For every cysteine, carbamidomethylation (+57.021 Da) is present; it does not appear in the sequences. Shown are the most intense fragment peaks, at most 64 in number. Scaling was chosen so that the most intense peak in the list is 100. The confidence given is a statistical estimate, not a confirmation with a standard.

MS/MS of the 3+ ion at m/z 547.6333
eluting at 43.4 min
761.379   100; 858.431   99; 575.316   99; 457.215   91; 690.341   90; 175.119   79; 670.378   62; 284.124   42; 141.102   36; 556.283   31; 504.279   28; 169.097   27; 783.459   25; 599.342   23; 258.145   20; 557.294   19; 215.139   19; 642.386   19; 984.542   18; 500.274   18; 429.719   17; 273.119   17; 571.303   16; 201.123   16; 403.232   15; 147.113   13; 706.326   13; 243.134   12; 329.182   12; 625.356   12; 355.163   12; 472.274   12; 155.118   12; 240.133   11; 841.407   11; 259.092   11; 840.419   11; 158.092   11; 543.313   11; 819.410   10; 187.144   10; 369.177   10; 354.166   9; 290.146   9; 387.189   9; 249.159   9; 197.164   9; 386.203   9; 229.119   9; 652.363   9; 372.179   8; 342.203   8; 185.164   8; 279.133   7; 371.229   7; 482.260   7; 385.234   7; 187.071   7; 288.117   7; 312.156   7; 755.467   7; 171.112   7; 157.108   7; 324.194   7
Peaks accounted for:
175.119 y1+ +R
290.146 y2+ +D
403.232 y3+ +L
504.279 y4+ +T
575.316 y5+ +A
690.341 y6+ +D
761.379 y7+ +A
858.431 y8+ +P
429.719 y8++
258.145 b2+ +KE
387.189 b3+ +E
500.274 b4+ +L
599.342 b5+ +V
670.378 b6+ +A
783.459 b7+ +L
157.108 y1-H2O+
158.092 y1-NH3+
273.119 y2-NH3+
386.203 y3-NH3+
840.419 y8-H2O+
841.407 y8-NH3+
240.133 b2-H2O+
369.177 b3-H2O+
482.260 b4-H2O+
652.363 b6-H2O+
472.274 a4+
642.386 a6+
755.467 a7+
141.102 int. PA-CO
169.097 int. PA
171.112 int. VA
187.071 int. AD
187.144 int. TL-CO
201.123 int. LD-CO
215.139 int. TL
229.119 int. LD
243.134 int. EL
259.092 int. EE
284.124 int. PAD
288.117 int. DAT
324.194 int. ELV-H2O
342.203 int. ELV
354.166 int. EEL-H2O
355.163 int. PADA
372.179 int. EEL
First choice: KEELVALPADATLDR
Estimated confidence: 0.99
Modifications: none
Monoisotopic mass: 1639.8781 Da
Error: -0.0 ppm
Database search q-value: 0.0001
Protein's organism: Madurella mycetomatis

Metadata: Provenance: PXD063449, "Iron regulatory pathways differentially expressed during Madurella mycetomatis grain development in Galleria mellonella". Material from Madurella mycetomatis was analysed. Experimental condition: strain: MM55; material: mycelia; treatment: iron limitation; time: 7 days; medium: iron-deplete yeast nitrogen base with glucose and glutamine, pH 6.5; extract: SDS lysate, FASP tryptic digest. Digestion: trypsin. Precursors were fragmented using HCD; instrument: Q Exactive.